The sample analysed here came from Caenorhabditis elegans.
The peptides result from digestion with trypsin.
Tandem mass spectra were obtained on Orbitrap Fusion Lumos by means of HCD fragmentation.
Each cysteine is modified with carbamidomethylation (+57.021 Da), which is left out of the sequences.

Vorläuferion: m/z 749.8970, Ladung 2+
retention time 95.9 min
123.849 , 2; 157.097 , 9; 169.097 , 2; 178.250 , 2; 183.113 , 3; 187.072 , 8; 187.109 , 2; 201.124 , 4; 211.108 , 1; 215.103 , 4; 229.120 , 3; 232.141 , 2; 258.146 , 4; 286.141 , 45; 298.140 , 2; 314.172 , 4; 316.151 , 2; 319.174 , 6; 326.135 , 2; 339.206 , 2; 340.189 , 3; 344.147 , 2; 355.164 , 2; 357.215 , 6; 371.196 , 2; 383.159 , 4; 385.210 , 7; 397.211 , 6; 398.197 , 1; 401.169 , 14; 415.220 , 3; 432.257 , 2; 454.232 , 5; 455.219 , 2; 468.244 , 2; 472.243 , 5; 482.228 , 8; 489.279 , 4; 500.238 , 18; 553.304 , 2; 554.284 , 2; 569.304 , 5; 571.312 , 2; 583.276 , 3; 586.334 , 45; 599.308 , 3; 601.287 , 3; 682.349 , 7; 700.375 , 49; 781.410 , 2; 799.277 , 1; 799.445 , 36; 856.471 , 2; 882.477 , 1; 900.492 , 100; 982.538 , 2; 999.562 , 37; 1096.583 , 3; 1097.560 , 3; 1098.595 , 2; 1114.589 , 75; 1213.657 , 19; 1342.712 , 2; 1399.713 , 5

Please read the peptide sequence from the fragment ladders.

With a charge of 2+, the precursor at m/z 749.8970 amounts to 1497.779 Da as a neutral molecule.

We read the y series from the C-terminus, starting from water plus a proton (19.018):
y2 232.141: +213.123 = perhaps G + R, or N + V (order unknown)
y3 319.174: +87.033 = S
y4 432.257: +113.083 = L/I
y5 489.279: +57.022 = G
y6 586.334: +97.055 = P
y7 700.375: +114.041 = N
y8 799.445: +99.070 = V
y9 900.492: +101.047 = T
y10 999.562: +99.070 = V
y11 1114.589: +115.027 = D
y12 1213.657: +99.068 = V
y13 1342.712: +129.055 = E
Intact peptide (MH+) less the final y ion: 156.07 = perhaps G + V (order unknown)

b ions in order from the N-terminus, measured from a proton (1.007):
b? 157.097: +156.090 = perhaps R, or G + V (order unknown)
b? 286.141: +129.044 = E
b? 385.210: +99.069 = V
b? 500.238: +115.028 = D
b? 599.308: +99.070 = V

The steps fix [gap 156.090]EVDVTVNPGLS[gap 213.123], where a mass stands for residues that they leave open. Read L as L or I.

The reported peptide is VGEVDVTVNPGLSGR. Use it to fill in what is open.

156.090: VG, 156.090 by calculation
213.123: GR, 213.123 by calculation
Its calculated mass is 1497.779 Da, and the precursor gives 1497.779.

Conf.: 0.99
Fragment matches: 157.10 is b2, 183.11 is VT-H2O internal, 187.07 is GE internal, 187.11 is VD-CO internal, 201.12 is VT internal, 211.11 is EV-H2O internal, 215.10 is VD internal, 229.12 is EV internal, 232.14 is y2, 258.15 is a3, 286.14 is b3, 298.14 is DVT-H2O internal, 314.17 is VDV internal, 316.15 is DVT internal, 319.17 is y3, 326.14 is EVD-H2O internal, 344.15 is EVD internal, 357.22 is a4, 385.21 is b4, 401.17 is GEVD internal, 415.22 is VDVT internal, 432.26 is y4, 472.24 is a5, 482.23 is b5-H2O, 489.28 is y5, 500.24 is b5, 569.30 is y6-NH3, 571.31 is a6, 586.33 is y6, 599.31 is b6, 682.35 is b7-H2O, 700.38 is y7, 781.41 is b8-H2O, 799.45 is y8, 882.48 is y9-H2O, 900.49 is y9, 982.54 is y10-NH3, 999.56 is y10, 1096.58 is y11-H2O, 1097.56 is y11-NH3, 1114.59 is y11, 1213.66 is y12, 1342.71 is y13, 1399.71 is y14